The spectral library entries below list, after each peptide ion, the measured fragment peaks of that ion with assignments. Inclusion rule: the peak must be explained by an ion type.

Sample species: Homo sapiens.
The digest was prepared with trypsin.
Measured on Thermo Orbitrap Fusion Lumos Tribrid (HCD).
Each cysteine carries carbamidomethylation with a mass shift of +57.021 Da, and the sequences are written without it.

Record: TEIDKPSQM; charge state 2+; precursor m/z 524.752
84.044 / 1461 (imm. E-H2O)
84.081 / 869 (imm. K-NH3)
86.096 / 2489 (imm. L/I)
88.039 / 411 (imm. D)
101.071 / 1148 (imm. Q)
102.055 / 831 (imm. E)
104.053 / 558 (imm. M)
150.058 / 1183 (y1)
167.081 / 607 (int PS-H2O)
185.092 / 2170 (int PS)
203.102 / 10000 (a2)
213.087 / 663 (b2-H2O)
216.098 / 1125 (int SQ)
231.097 / 6123 (b2)
244.129 / 990 (int DK)
260.106 / 941 (y2-H2O)
261.090 / 836 (y2-NH3)
278.116 / 936 (y2)
295.140 / 938 (int PSQ-H2O)
313.150 / 1175 (int PSQ)
348.122 / 448 (y3-NH3)
365.148 / 432 (y3)
444.190 / 439 (y4-H2O)
445.175 / 1396 (y4-NH3)
462.201 / 4897 (y4)
590.295 / 1028 (y5)
705.322 / 1233 (y6)
818.404 / 1289 (y7)
How sure: 0.99

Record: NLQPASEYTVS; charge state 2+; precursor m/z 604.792
86.096 / 1459 (imm. L/I)
88.039 / 946 (y1-H2O)
101.071 / 4409 (imm. Q)
106.050 / 859 (y1)
136.076 / 6108 (imm. Y)
200.139 / 10000 (a2)
205.118 / 3259 (y2)
228.134 / 4094 (b2)
238.119 / 789 (int PAS-H2O)
256.129 / 2234 (int PAS)
297.155 / 1255 (int QPA)
338.182 / 769 (b3-H2O)
339.166 / 2177 (b3-NH3)
356.192 / 6992 (b3)
380.146 / 755 (int SEY)
385.172 / 4695 (int PASE)
481.195 / 539 (int SEYT)
548.235 / 2117 (int PASEY)
611.314 / 580 (b6)
722.346 / 606 (b7-H2O)
723.332 / 699 (b7-NH3)
740.355 / 1641 (b7)
How sure: 0.99

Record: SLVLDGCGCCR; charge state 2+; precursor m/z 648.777
158.093 / 346 (y1-NH3)
173.128 / 9400 (a2)
175.118 / 557 (y1)
183.112 / 328 (b2-H2O)
201.123 / 10000 (b2)
229.118 / 3094 (int LD)
300.191 / 1241 (b3)
318.121 / 421 (y2-NH3)
335.151 / 332 (y2)
552.198 / 704 (y4)
712.228 / 480 (y5)
769.249 / 3628 (y6)
884.274 / 2801 (y7)
997.354 / 2075 (y8)
1096.434 / 419 (y9)
How sure: 0.99

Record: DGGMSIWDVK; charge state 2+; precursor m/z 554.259
84.081 / 2378 (imm. K-NH3)
86.096 / 10000 (imm. L/I)
88.039 / 1223 (a1)
104.052 / 4446 (imm. M)
129.102 / 2920 (y1-H2O)
130.086 / 1897 (y1-NH3)
145.060 / 3149 (a2)
147.113 / 3804 (y1)
159.090 / 1425 (imm. W)
173.055 / 4761 (b2)
173.128 / 1294 (int SI-CO)
201.123 / 2761 (int SI)
230.076 / 6255 (b3)
246.180 / 4114 (y2)
302.113 / 3384 (int WD)
361.207 / 2881 (y3)
547.290 / 4131 (y4)
747.401 / 4543 (y6)
How sure: 0.99